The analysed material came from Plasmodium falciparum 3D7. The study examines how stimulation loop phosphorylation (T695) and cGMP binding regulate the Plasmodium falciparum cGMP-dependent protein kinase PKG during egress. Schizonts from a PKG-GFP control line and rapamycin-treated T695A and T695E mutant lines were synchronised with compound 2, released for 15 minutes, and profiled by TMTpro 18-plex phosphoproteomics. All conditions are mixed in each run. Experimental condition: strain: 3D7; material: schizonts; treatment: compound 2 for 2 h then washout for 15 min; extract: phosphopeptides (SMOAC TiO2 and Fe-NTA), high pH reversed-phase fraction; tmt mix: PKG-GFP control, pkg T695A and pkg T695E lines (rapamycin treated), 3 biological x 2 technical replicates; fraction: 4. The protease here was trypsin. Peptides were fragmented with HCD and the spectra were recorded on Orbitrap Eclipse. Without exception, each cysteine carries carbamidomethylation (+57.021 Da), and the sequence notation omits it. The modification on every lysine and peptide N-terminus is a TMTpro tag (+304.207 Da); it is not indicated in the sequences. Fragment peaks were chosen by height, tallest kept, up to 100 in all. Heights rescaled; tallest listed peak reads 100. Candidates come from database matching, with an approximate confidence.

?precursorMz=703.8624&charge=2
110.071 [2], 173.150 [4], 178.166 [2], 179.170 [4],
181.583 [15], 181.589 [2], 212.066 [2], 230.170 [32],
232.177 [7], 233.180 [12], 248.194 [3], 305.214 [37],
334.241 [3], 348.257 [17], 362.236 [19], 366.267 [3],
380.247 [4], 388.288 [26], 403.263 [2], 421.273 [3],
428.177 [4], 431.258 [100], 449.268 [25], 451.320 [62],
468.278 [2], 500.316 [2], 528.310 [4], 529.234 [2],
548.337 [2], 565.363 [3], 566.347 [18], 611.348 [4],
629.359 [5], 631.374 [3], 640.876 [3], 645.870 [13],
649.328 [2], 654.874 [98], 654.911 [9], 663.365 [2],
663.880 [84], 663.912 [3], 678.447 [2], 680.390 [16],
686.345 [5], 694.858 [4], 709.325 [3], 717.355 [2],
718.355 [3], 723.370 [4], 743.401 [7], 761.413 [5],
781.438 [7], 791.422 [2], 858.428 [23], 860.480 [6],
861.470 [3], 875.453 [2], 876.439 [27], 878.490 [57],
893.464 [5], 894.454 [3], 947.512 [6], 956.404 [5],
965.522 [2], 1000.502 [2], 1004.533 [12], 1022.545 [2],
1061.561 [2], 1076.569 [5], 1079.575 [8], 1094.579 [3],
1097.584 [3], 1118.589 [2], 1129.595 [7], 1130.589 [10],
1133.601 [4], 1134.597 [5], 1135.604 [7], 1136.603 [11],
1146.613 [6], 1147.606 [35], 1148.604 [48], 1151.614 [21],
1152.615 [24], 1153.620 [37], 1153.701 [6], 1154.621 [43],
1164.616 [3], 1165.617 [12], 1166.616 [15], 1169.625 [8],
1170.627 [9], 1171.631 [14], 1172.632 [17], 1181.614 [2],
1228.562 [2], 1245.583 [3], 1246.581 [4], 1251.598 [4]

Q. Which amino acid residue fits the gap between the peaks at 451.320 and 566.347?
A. A gap of 115.027 fits aspartate (D), residue mass 115.027.

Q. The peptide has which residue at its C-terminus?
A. K, that is, lysine.

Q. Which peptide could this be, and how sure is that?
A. {"GS[+79.9663]PTNDK": 0.99}

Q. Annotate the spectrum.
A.
451.32 → y1
566.35 → y2
680.39 → y3
781.44 → y4
878.49 → y5
362.24 → b1
529.23 → b2
956.40 → b6
548.34 → y2-H2O
663.37 → y3-NH3
860.48 → y5-H2O
861.47 → y5-NH3
947.51 → y6-H3PO4
431.26 → b2-H3PO4
528.31 → b3-H3PO4
629.36 → b4-H3PO4
709.33 → b4-H2O
743.40 → b5-H3PO4
858.43 → b6-H3PO4
334.24 → a1
654.87 → precursor-H3PO4++
694.86 → precursor-H2O++
428.18 → int(PTND)
305.21 → cleaved tag

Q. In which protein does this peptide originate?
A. WD repeat-containing protein, putative (PF3D7_1228800, Q8I5D0), residues 1326 to 1332.

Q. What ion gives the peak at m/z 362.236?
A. Ion b1 is the peak at m/z 362.236: the first residue (G), charge 1+.

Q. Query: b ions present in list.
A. b1, b2 and b6.